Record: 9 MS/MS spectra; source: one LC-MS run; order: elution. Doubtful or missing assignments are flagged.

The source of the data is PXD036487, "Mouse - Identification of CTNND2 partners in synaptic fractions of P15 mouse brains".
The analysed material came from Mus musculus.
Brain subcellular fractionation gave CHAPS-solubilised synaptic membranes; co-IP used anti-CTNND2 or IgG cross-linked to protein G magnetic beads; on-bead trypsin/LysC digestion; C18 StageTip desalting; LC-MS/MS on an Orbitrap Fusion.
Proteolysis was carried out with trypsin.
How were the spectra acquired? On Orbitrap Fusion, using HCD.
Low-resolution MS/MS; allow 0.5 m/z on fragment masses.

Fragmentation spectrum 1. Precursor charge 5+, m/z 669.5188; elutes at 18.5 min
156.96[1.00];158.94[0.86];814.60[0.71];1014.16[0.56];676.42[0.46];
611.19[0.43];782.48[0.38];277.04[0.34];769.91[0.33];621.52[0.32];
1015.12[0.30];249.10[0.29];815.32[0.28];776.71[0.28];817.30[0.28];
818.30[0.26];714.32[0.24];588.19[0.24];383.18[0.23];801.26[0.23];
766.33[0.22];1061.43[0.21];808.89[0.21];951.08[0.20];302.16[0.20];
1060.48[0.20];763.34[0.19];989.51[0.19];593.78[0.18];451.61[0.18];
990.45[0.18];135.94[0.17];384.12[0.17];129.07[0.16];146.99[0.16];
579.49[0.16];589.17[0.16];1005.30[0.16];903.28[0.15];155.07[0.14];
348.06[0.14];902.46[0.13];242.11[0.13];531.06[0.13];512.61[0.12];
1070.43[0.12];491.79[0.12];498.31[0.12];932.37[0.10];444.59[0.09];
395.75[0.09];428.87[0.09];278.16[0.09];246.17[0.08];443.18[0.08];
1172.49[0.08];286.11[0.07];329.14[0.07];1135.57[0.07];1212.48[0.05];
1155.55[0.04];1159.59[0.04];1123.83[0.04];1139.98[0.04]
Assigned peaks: 129.07 = y1-18 | 135.94 = immonium Y | 146.99 = y1 | 383.18 = y3 | 395.75 = y6(2+) | 588.19 = b5 | 676.42 = y16(3+) | 714.32 = y17(3+) or y11(2+) | 763.34 = y18(3+) | 782.48 = y12(2+) or y19(3+) | 801.26 = b7 | 814.60 = y20(3+) | 902.46 = b8 | 1014.16 = y16(2+) | 1070.43 = y17(2+) | 1172.49 = y19(2+)
First choice: KENSEVNTPGFLPNHDHSEQYEHNRVHK selected as M+1
Match probability: 90%
Modified residues: none; Theoretical neutral mass: 3341.5562 Da

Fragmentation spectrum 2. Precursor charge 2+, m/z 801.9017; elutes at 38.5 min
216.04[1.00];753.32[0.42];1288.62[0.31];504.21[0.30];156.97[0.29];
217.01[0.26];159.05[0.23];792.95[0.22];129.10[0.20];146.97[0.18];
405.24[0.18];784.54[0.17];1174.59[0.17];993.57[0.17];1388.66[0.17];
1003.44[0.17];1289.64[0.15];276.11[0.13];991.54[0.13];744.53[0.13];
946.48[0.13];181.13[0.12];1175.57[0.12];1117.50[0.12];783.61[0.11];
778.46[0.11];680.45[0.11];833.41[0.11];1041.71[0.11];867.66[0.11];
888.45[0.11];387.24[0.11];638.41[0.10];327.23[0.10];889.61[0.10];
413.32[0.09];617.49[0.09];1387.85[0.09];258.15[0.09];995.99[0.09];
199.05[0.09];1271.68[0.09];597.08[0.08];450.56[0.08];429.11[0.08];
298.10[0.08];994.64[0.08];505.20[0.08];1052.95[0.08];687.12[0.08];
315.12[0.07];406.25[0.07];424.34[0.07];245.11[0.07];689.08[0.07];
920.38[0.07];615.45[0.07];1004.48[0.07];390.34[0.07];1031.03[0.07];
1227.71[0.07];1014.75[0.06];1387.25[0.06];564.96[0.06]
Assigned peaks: 129.10 = y1-18 | 146.97 = y1 | 199.05 = b2-17 | 216.04 = b2 | 258.15 = y2-18 | 276.11 = y2 | 298.10 = b3-17 | 315.12 = b3 | 405.24 = y3 | 429.11 = b4 | 504.21 = y4 | 505.20 = y4 13C | 792.95 = precursor-18(2+) | 888.45 = y8 | 1003.44 = y9 | 1004.48 = y9 13C | 1117.50 = y10 | 1174.59 = y11 | 1175.57 = y11 13C | 1288.62 = y12 | 1289.64 = y12 13C
First choice: SQVNGNN[Deamidated]GTLIVEEK
Match probability: 95%
Modified residues: deamidation on N7; Theoretical neutral mass: 1601.7897 Da

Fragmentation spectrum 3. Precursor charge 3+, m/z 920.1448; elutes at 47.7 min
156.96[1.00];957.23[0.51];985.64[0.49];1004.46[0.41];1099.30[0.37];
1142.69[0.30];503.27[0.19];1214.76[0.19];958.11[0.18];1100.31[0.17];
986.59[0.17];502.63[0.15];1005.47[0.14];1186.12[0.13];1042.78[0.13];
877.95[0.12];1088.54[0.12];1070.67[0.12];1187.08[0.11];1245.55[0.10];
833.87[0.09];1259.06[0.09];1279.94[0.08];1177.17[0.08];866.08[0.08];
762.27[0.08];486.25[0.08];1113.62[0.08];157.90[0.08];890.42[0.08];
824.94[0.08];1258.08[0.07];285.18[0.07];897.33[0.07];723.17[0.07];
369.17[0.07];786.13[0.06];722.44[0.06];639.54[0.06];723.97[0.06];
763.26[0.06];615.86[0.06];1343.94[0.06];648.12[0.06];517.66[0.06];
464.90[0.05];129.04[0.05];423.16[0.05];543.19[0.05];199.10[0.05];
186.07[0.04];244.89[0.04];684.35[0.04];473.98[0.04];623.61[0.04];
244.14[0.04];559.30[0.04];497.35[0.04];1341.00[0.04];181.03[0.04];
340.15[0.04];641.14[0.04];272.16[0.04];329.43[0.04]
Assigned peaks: 129.04 = b2 | 156.96 = y1-18 | 186.07 = b3 | 272.16 = y2 | 369.17 = b6-18 | 486.25 = y4 | 503.27 = y9(2+) | 543.19 = b8-18 | 559.30 = y10(2+) | 722.44 = y6 | 762.27 = y23(3+) | 957.23 = y18(2+) | 985.64 = y19(2+) | 1004.46 = y9 | 1005.47 = y9 13C | 1070.67 = y21(2+) | 1099.30 = y22(2+) | 1142.69 = y23(2+) | 1177.17 = y24-18(2+) | 1186.12 = y24(2+) | 1214.76 = y25(2+) | 1245.55 = y12 | 1258.08 = y26(2+) | 1343.94 = y29(2+)
First choice: AGGGSGSSGGLGPPGRPYGAIPGQHVTLPR selected as M+1
Match probability: 99%
Modified residues: none; Theoretical neutral mass: 2756.4107 Da

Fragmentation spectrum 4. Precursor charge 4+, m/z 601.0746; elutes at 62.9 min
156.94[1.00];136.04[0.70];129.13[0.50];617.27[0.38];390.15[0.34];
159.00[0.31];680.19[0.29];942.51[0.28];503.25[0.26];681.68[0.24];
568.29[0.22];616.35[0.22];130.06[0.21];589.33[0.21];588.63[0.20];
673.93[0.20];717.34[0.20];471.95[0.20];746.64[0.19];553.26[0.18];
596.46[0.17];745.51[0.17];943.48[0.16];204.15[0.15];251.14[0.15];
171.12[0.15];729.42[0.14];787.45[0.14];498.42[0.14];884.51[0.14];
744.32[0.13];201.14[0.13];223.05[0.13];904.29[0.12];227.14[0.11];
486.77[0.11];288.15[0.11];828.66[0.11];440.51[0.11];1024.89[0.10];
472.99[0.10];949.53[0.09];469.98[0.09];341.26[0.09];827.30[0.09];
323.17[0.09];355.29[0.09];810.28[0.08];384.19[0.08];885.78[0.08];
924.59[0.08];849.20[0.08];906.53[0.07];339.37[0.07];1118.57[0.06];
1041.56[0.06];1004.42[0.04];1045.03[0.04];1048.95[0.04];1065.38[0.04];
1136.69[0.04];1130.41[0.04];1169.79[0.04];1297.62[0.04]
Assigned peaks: 129.13 = y1-18 | 136.04 = immonium Y | 159.00 = immonium W | 204.15 = y2 | 223.05 = a2 | 251.14 = b2 or b4(2+) | 390.15 = y3 | 471.95 = y8(2+) | 503.25 = y4 | 553.26 = y14(3+) or b14(3+) | 596.46 = precursor-18(4+) | 616.35 = y5 | 744.32 = b6 or y6 | 885.78 = y15(2+) | 924.59 = y8-18 | 942.51 = y8 | 943.48 = y8 13C | 949.53 = b16(2+) | 1041.56 = y9 | 1169.79 = y10
First choice: YSLHENMDKIKVPTQIIWGK selected as M+1
Match probability: 99%
Modified residues: none; Theoretical neutral mass: 2399.2671 Da

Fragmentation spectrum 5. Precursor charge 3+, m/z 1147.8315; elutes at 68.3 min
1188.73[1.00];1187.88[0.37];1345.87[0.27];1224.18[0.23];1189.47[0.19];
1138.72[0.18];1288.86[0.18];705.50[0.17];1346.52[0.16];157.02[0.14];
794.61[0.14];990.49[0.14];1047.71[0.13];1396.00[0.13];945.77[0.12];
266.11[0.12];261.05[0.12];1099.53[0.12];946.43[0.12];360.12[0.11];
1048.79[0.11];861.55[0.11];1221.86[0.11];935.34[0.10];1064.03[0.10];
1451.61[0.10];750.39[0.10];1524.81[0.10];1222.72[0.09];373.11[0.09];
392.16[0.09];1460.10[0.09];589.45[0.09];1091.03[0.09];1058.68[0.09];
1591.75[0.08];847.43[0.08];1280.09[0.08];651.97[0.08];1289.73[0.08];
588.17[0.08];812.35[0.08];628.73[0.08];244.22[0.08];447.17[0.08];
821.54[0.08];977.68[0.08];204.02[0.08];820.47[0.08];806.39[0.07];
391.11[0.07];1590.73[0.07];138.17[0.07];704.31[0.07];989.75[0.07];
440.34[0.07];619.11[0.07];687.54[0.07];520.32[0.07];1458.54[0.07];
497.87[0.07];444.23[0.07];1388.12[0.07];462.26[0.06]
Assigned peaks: 157.02 = y1-18 | 261.05 = b2 | 392.16 = b3 | 497.87 = b8(2+) | 750.39 = b6 | 847.43 = b7-18 | 945.77 = y19(2+) | 977.68 = y8 | 989.75 = y20(2+) | 1187.88 = y24(2+) | 1345.87 = y27(2+) | 1524.81 = y30(2+)
First choice: MEMMQVDEAPGQDSPGAAESSISGGMGDKLEER selected as M+2
Match probability: 85%
Alternatives: MEMMQVDEAPGQ[Deamidated]DSPGAAESSISGGMGDKLEER selected as M+1 (prob. 5%)
Modified residues: none; Theoretical neutral mass: 3438.4684 Da

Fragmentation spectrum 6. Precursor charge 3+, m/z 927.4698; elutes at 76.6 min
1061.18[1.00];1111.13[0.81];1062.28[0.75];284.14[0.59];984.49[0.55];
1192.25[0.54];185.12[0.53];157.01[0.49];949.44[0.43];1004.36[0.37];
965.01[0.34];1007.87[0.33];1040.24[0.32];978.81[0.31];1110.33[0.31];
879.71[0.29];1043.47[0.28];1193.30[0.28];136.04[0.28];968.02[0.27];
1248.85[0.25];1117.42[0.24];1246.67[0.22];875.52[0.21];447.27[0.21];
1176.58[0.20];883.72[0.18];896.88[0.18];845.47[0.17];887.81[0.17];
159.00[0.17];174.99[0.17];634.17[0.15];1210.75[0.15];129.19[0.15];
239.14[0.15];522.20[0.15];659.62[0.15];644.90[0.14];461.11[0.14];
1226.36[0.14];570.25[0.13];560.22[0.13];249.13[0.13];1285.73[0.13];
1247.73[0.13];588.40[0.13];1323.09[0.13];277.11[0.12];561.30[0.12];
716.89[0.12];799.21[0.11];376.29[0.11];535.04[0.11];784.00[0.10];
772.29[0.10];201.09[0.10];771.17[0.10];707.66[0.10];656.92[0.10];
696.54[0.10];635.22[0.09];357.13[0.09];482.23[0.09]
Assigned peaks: 136.04 = immonium Y | 157.01 = a2 or y1-18 | 174.99 = y1 | 185.12 = b2 | 284.14 = b3 | 482.23 = y4 | 560.22 = b5 | 588.40 = y10(2+) | 845.47 = b8 | 875.52 = y16(2+) | 949.44 = y8 | 968.02 = y18(2+) | 1061.18 = y20(2+) | 1110.33 = y21(2+) | 1117.42 = b11 | 1176.58 = a12 | 1192.25 = y22(2+) | 1246.67 = y11 | 1247.73 = y11 13C | 1248.85 = y23(2+)
First choice: IAVLYVGEGQSSSELAILSNEHGSYR selected as M+1
Match probability: 99%
Modified residues: none; Theoretical neutral mass: 2778.3824 Da

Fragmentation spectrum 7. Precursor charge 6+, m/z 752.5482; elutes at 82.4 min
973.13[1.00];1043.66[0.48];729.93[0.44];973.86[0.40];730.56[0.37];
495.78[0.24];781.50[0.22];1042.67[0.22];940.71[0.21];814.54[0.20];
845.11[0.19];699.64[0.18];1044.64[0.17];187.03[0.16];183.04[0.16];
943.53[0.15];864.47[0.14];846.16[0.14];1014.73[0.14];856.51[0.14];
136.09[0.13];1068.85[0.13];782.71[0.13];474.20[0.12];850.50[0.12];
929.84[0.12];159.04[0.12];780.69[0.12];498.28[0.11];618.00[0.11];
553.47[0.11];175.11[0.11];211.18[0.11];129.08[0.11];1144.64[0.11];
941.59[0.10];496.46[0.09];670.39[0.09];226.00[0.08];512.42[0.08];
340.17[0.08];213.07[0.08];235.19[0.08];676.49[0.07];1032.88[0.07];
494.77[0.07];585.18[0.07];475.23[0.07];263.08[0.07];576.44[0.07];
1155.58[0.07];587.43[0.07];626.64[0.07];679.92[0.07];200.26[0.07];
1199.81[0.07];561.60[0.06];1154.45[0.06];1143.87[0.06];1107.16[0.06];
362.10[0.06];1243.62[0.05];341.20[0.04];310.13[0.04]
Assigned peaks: 136.09 = immonium Y | 159.04 = immonium W | 175.11 = y1 | 187.03 = b2 | 495.78 = y9(2+) | 498.28 = b5-18 | 553.47 = y10(2+) | 618.00 = y11(2+) or b12-18(2+) | 699.64 = y12(2+) | 845.11 = y14(2+) | 940.71 = y24(3+) | 943.53 = a9 | 973.13 = y25(3+) | 1042.67 = b10 | 1043.66 = y27(3+) | 1107.16 = y19(2+)
First choice: VSTDLLREGAPIEPDPPVSHWKPEAVQYYEDGARIEAAFR selected as M+1
Match probability: 90%
Modified residues: none; Theoretical neutral mass: 4508.2401 Da

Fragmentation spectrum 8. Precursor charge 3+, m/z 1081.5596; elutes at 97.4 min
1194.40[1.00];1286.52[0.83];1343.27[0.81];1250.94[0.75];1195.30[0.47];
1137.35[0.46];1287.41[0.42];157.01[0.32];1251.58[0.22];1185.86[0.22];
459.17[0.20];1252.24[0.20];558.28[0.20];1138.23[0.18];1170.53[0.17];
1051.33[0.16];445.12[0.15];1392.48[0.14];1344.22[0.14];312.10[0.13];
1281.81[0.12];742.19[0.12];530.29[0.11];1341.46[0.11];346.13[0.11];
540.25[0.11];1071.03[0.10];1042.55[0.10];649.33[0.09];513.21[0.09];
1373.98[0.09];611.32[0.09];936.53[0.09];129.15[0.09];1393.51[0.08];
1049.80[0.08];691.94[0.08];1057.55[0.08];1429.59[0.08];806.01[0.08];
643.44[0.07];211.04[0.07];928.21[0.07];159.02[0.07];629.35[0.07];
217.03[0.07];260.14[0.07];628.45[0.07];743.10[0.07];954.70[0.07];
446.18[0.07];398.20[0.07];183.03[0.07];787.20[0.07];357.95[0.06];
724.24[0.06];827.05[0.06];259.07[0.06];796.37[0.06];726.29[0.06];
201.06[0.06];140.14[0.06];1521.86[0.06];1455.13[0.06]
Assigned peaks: 129.15 = y1-18 | 183.03 = b2-18 | 201.06 = b2 | 260.14 = y2 | 312.10 = b3-18 | 445.12 = y4 | 459.17 = b4 | 530.29 = a5 | 540.25 = b5-18 | 558.28 = b5 | 724.24 = b7-18 | 742.19 = b7 | 743.10 = b7 13C | 787.20 = y14(2+) | 827.05 = b16-18(2+) | 936.53 = y17(2+) | 1051.33 = y19(2+) | 1137.35 = y21(2+) | 1170.53 = y11 | 1194.40 = y22(2+) | 1250.94 = y23(2+) | 1286.52 = y24(2+) | 1341.46 = b25-18(2+) or b25-17(2+) | 1343.27 = y25(2+) | 1392.48 = y26(2+) | 1521.86 = y28(2+)
First choice: LSEEVLALN[Deamidated]GDQTEGIFRVPGDIDEVNALK
Match probability: 60%
Alternatives: LSEEVLALNGDQTEGIFRVPGDIDEVNALK selected as M+1 (prob. 30%)

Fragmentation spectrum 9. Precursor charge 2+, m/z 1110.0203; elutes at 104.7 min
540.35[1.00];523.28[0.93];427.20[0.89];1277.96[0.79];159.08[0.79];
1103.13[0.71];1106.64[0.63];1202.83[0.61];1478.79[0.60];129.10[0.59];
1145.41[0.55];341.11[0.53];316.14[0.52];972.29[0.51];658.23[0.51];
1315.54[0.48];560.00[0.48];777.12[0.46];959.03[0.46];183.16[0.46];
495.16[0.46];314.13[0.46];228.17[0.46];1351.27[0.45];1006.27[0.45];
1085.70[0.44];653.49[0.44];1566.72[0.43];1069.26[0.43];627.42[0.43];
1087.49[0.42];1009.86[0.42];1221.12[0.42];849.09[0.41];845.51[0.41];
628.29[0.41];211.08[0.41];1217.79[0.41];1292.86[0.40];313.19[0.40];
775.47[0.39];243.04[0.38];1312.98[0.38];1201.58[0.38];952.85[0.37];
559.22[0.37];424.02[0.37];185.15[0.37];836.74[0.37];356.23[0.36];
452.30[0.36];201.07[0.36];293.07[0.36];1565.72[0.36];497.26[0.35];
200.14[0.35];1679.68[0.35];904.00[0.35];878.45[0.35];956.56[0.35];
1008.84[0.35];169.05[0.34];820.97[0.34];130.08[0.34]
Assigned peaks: 159.08 = immonium W | 185.15 = b2 | 313.19 = b3 | 427.20 = b4 | 497.26 = y3 | 523.28 = b5-17 | 540.35 = b5 | 653.49 = b6 | 658.23 = y10(2+) | 956.56 = y7 | 1087.49 = y8 | 1315.54 = y10 | 1478.79 = y11 | 1565.72 = y12 | 1566.72 = y12 13C
First choice: LAQNILSYLDMKSDEWEY selected as M+1
Match probability: 99%
Modified residues: none; Theoretical neutral mass: 2217.0300 Da